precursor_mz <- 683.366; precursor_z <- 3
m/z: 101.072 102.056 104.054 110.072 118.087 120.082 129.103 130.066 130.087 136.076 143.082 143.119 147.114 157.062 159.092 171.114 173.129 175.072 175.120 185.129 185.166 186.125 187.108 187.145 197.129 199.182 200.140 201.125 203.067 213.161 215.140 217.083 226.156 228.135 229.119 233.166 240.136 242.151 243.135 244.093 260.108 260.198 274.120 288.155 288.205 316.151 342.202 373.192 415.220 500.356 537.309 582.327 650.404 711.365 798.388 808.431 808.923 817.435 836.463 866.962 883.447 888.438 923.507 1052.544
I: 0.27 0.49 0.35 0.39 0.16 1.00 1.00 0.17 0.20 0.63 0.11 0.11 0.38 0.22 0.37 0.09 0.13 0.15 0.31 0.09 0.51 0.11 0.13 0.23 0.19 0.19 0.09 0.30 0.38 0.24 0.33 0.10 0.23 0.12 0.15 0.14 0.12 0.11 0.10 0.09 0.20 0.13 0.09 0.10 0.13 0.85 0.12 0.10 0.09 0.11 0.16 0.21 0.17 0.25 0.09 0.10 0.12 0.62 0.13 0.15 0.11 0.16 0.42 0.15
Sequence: SDLVPKENLESWLNYLK (confidence 0.99)
Formula: C94H146N22O29; Bond coverage: 10 of 16; Source protein: Guanine nucleotide-binding protein-like 3 (GNL3, Q9BVP2); Position in protein: 180-196; Taxon: Homo sapiens; Order not fixed by the main ion series: S1-D2, P5-N8, W12-L13, N14-Y15
Peak annotations:
Imm-E	102.056
y1-H2O	129.103
y1-NH3	130.087
Imm-Y	136.076
y1	147.114
Imm-W	159.092
a2	175.072
b2	203.067
y2	260.198
a3	288.155
b3	316.151
b4	415.220
y4	537.309
int(PKENL)	582.327
int(PKENLE)	711.365
y13-H2O++	808.431
y13-NH3++	808.923
y13++	817.435
y6	836.463
y14++	866.962
b8	883.447
y7	923.507
y8	1052.544

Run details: organism=Homo sapiens. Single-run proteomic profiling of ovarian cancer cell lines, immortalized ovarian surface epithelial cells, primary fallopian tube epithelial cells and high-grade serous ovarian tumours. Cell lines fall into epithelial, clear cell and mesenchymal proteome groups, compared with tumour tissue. Sample conditions: material: cell line; strain: TYKNU. Proteins were subjected to digestion with trypsin. Spectra were acquired by HCD fragmentation.